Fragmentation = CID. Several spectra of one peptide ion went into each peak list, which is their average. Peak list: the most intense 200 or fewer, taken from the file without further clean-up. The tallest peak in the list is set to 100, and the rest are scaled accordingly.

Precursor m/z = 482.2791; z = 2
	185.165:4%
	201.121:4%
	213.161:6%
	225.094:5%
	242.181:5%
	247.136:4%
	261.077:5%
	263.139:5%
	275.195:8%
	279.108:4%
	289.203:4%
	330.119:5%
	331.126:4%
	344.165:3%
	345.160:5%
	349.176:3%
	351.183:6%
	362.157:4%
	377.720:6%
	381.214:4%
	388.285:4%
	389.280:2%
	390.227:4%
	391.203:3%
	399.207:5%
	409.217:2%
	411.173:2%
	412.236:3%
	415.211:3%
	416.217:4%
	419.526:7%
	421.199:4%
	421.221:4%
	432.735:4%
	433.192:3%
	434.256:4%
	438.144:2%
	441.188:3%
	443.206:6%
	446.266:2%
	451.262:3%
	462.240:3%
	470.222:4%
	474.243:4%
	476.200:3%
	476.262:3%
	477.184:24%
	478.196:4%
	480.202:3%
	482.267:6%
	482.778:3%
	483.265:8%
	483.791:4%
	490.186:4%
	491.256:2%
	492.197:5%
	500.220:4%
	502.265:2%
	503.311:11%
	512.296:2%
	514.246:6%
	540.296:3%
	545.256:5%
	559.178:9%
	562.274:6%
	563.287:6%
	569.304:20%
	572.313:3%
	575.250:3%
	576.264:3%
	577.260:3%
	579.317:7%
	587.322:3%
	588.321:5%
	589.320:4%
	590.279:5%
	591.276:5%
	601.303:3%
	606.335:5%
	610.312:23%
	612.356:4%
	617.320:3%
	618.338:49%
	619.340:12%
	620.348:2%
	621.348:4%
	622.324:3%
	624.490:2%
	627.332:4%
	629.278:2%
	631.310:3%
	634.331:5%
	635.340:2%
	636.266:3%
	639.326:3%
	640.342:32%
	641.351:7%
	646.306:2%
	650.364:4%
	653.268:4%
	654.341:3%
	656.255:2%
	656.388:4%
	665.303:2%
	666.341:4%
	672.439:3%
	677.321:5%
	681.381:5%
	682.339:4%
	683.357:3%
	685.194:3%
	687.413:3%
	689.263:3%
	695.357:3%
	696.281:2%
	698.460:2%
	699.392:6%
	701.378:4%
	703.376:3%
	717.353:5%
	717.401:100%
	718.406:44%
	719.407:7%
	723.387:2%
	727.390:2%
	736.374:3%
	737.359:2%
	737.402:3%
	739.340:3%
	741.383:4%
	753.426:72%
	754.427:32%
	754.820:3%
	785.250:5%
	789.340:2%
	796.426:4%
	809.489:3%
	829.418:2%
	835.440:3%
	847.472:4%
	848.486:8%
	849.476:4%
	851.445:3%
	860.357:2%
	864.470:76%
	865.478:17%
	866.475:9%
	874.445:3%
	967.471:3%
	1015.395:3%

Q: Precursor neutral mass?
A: 962.544 Da = 2 × (m/z − 1.00728).

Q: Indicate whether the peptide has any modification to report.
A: Nope.

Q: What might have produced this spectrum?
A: VFVDDLKK
Match confidence: high, 99%
Alternatives: none found

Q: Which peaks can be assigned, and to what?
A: y(3) = 388.285; y(4) = 503.311; y(5) = 618.338; y(6) = 717.401; y(7) = 864.470; y(7)^2 = 432.735; b(2) = 247.136; b(5) = 576.264; b(7)^2 = 409.217; y(5)-NH3 = 601.303; y(6)-H2O = 699.392; precursor^2 = 482.267; VDD internal = 330.119; VDDL internal = 443.206; FVDD internal = 477.184; y(5) M+1 = 619.340; y(5) M+2 = 620.348; y(6) M+1 = 718.406; y(6) M+2 = 719.407; y(7) M+1 = 865.478; y(7) M+2 = 866.475

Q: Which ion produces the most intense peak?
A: m/z 717.401 is y(6): the last 6 residues (VDDLKK), charge 1+.

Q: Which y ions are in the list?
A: y3, y4, y5, y6 and y7.

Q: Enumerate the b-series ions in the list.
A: b2, b5 and b7.